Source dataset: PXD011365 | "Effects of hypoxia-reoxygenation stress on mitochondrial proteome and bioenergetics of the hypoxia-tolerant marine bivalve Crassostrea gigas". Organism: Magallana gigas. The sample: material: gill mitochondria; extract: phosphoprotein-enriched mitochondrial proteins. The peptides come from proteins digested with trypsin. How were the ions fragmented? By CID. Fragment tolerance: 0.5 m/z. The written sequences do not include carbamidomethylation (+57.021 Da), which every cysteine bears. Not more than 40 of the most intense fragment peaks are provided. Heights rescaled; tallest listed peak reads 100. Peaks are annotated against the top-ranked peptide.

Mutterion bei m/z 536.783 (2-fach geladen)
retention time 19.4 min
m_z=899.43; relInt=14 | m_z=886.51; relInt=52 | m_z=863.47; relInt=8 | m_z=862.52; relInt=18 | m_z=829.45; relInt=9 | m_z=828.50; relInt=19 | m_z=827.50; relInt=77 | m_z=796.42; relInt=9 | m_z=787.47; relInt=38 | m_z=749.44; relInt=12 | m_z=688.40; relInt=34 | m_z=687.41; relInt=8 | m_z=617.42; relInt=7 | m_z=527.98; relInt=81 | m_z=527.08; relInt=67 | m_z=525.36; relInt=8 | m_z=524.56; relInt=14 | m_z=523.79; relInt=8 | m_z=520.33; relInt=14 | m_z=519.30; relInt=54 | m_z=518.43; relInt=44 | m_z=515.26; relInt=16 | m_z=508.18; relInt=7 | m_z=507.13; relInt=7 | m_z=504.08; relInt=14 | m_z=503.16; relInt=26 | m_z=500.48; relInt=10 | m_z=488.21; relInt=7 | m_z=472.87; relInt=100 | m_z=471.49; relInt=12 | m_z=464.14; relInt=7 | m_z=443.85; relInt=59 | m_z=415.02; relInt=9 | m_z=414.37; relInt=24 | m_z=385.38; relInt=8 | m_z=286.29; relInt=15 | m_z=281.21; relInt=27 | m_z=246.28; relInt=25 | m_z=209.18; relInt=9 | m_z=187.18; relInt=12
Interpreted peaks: 688.40: y6, 787.47: y7 +V, 886.51: y8 +V, 443.85: y8++, 187.18: b2 +SV, 286.29: b3 +V, 385.38: b4 +V, 500.48: b5 +D, 687.41: a7, 527.98: parent-H2O++
Best candidate: SVVVDNTNPK (confident)
Mods: none
Monoisotopic mass: 1071.5560 Da
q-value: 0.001
Observed mass: 1071.551 Da